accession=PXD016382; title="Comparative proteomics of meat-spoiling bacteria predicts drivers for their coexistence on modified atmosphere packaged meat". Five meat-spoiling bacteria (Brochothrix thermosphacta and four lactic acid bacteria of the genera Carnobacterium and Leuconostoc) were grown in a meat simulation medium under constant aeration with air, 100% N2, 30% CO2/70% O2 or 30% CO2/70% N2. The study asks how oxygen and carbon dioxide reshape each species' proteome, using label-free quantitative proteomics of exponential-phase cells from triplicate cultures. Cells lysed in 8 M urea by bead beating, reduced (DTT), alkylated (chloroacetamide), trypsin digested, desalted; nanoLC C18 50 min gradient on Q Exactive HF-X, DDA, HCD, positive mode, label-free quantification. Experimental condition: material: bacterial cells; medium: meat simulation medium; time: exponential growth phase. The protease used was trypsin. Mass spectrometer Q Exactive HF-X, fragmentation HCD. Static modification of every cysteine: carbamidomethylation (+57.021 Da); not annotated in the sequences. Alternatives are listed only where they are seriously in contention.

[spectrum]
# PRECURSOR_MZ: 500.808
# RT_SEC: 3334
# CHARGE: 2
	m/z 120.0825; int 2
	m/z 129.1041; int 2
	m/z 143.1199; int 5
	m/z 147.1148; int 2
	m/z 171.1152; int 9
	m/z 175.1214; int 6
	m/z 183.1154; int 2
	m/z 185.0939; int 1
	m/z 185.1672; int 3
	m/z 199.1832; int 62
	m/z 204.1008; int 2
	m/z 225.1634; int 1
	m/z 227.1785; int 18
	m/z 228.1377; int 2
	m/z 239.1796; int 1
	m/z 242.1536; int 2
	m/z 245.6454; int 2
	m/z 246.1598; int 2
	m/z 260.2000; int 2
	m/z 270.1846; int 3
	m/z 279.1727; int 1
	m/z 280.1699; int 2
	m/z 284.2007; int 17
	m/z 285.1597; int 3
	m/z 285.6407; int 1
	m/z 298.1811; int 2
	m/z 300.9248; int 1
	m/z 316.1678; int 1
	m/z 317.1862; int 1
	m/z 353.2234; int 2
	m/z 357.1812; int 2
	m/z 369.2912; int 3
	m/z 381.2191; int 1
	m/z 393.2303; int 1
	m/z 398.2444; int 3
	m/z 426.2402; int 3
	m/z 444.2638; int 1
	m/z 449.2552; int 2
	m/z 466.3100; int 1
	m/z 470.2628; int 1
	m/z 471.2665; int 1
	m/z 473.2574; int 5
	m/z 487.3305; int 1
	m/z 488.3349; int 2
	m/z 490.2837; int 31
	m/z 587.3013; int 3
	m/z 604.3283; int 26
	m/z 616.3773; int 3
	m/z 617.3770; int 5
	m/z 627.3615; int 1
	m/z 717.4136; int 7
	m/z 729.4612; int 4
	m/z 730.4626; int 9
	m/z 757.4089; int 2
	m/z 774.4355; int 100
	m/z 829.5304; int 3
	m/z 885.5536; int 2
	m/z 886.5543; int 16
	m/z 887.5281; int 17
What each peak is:
- y1 +R, 175.1214
- y2 +A, 246.1598
- y3 +F, 393.2303
- y4 +P, 490.2837
- y4²⁺, 245.6454
- y5 +N, 604.3283
- y6 +L, 717.4136
- y7 +G, 774.4355
- y8 +L, 887.5281
- y8²⁺, 444.2638
- b2 +LL, 227.1785
- b3 +G, 284.2007
- y4-NH3, 473.2574
- y5-NH3, 587.3013
- y7-NH3, 757.4089
- a2, 199.1832
- LN internal, 228.1377
- GLN internal, 285.1597
- PFA internal, 316.1678
- LGLN internal, 398.2444
- imm(F), 120.0825
Assignment: LLGLNPFAR 99%
Mods: none; Calculated monoisotopic mass: 999.5866 Da; Explained intensity: 75%; Cleavages seen: 8 of 8
Likely co-fragmented peptide: IGVIENLLK, charge 2, m/z 499.82; its peaks: y1 147.1148, b2 171.1152, y2 260.2000, b3 270.1846, y4 487.3305, y5 616.3773, y6 729.4612, y8 885.5536